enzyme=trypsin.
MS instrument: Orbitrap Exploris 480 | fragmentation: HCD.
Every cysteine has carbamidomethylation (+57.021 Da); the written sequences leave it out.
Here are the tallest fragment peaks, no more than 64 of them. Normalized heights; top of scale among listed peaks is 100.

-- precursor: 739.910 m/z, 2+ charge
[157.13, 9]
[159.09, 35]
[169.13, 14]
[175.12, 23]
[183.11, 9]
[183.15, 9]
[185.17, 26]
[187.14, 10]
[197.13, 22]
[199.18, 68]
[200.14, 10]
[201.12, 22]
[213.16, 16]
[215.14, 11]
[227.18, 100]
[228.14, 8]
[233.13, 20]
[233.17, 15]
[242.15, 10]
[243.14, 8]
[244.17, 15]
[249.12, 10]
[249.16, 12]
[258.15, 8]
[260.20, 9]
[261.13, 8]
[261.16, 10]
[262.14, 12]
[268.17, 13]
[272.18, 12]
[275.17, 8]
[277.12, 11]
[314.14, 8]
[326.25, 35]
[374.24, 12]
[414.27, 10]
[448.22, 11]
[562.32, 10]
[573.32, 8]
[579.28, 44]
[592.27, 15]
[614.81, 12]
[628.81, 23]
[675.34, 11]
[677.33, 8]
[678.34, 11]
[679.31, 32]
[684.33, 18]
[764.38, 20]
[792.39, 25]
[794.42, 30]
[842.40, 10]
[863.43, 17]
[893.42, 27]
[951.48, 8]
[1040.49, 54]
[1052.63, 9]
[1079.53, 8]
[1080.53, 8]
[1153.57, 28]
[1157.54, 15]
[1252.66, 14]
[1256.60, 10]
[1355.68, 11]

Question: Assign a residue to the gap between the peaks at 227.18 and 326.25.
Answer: The step is 99.07; valine (V) has residue mass 99.07 and matches it.

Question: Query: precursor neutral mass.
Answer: The calculation (m/z − 1.00728) × 2 returns 1477.805 Da.

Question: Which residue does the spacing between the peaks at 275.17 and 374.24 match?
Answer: Observed difference: 99.07. Matching residue: valine (V). Residue mass: 99.07.

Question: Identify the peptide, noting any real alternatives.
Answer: LLVIFESDSTVQK 99%

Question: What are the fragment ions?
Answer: 227.18 b2, 199.18 a2, 1040.49 y9, 326.25 b3, 1153.57 y10, 893.42 y8, 764.38 y7, 1252.66 y11, 374.24 y3, 562.32 y5, 258.15 y2-NH3, 275.17 y2
Further peaks fit a co-eluting peptide: LYGHSHFISDVVLSSDGNYALSGSWDK (4+, m/z 739.36): 262.14 y2, 448.22 y3, 592.27 y5, 679.31 y6, 792.39 y7, 842.40 b7, 863.43 y8, 1157.54 b10, 1256.60 b11, 1355.68 b12